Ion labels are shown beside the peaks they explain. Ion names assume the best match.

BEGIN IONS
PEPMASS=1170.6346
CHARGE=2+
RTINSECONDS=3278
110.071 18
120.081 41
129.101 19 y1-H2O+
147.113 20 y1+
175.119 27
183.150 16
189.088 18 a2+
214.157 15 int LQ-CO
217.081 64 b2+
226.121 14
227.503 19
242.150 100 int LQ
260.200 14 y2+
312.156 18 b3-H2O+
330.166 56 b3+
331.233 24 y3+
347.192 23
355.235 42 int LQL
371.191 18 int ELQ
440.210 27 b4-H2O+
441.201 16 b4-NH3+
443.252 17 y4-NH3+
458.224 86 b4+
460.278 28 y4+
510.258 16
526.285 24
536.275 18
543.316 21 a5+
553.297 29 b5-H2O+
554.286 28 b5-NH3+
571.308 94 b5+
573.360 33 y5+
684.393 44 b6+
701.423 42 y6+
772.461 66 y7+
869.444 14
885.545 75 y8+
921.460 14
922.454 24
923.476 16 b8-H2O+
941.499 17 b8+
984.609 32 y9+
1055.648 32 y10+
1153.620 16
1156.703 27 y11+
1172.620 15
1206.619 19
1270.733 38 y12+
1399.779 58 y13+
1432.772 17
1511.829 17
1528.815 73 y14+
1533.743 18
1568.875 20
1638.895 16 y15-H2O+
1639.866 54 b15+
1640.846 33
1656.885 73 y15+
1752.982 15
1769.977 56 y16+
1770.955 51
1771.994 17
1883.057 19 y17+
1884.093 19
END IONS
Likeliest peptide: SELQLLQEENTAVLAQLEALK, confident, 99%
Elemental formula: C102H174N26O36
Precursor error: -1.6 ppm
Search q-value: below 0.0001
Protein's organism: Bos taurus
Order not fixed by the main ion series: S1-E2

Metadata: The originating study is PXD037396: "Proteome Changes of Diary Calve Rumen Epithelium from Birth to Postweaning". The sample was sourced from Bos taurus. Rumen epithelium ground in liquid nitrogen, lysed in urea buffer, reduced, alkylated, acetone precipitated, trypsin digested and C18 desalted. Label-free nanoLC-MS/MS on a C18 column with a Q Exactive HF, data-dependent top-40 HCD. The sample: strain: Holstein; material: rumen epithelium. The protein sample was treated with trypsin for digestion. The fragmentation method was HCD, and the measurements were made on Q Exactive HF.